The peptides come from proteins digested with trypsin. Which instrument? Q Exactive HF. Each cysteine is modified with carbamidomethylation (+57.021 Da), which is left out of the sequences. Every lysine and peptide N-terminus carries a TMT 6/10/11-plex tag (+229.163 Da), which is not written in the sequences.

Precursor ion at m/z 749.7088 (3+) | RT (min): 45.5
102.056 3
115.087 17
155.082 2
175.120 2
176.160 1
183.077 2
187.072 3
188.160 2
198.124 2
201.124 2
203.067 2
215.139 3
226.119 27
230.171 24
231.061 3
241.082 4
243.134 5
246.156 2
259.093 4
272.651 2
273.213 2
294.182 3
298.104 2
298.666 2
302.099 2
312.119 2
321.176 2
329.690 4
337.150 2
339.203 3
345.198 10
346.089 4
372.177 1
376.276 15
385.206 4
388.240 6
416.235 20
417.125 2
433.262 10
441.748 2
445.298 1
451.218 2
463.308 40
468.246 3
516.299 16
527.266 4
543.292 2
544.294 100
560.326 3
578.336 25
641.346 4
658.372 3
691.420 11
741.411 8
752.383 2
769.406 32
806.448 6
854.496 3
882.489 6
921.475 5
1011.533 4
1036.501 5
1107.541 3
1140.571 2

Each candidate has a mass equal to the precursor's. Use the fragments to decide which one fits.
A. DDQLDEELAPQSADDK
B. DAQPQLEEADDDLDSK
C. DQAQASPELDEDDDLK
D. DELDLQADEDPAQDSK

B: DAQPQLEEADDDLDSK. The number of matched b and y ions is 3 for A, 16 for B, 3 for C and 4 for D.

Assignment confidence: confident
Peaks accounted for:
376.276	y(1)
463.308	y(2)
578.336	y(3)
691.420	y(4)
806.448	y(5)
921.475	y(6)
1036.501	y(7)
1107.541	y(8)
345.198	b(1)
416.235	b(2)
544.294	b(3)
641.346	b(4)
769.406	b(5)
882.489	b(6)
1011.533	b(7)
1140.571	b(8)
445.298	y(2)-H2O
560.326	y(3)-H2O
527.266	b(3)-NH3
752.383	b(5)-NH3
388.240	a(2)
516.299	a(3)
741.411	a(5)
854.496	a(6)
187.072	int(AD)
198.124	int(QP-CO)
203.067	int(DS)
215.139	int(LE-CO)
226.119	int(QP)
231.061	int(DD)
241.082	int(EE-H2O)
243.134	int(LE)
259.093	int(EE)
302.099	int(ADD)
339.203	int(PQL)
346.089	int(DDD)
372.177	int(LEE)
417.125	int(ADDD)
468.246	int(PQLE)
102.056	Imm-E
230.171	intact tag